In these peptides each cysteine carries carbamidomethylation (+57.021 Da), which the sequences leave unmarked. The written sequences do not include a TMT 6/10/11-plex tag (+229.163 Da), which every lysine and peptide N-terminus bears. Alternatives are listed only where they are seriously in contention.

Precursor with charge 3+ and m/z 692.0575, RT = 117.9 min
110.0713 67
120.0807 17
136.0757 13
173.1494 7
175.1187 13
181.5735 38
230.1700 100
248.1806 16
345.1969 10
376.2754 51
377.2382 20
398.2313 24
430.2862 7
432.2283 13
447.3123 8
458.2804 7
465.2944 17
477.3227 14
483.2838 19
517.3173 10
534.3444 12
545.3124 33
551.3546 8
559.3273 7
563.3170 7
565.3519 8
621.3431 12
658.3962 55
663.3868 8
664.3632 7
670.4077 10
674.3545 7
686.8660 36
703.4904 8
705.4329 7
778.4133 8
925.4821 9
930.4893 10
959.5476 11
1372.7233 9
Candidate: DSIIHIGAIFDESAK (99%)
Modifications: only the fixed ones
Molecular formula: C88[13C]8H154N20[15N]2O28
Monoisotopic mass: 2073.1512 Da
Explained intensity: 61%
Protein: Glutamate receptor ionotropic, delta-2 (Grid2, Q61625)
Assigned peaks:
376.2754 → y(1)
447.3123 → y(2)
534.3444 → y(3)
663.3868 → y(4)
778.4133 → y(5)
925.4821 → y(6)
345.1969 → b(1)
432.2283 → b(2)
545.3124 → b(3)
658.3962 → b(4)
398.2313 → b(5)²⁺
483.2838 → b(7)²⁺
430.2862 → y(2)-NH3
517.3173 → a(3)
110.0713 → imm. H
120.0807 → imm. F
230.1700 → whole tag

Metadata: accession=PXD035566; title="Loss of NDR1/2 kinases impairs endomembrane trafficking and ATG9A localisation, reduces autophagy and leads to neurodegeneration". Organism of origin: Mus musculus. Protein cleavage by trypsin. These are HCD spectra acquired on Orbitrap Eclipse.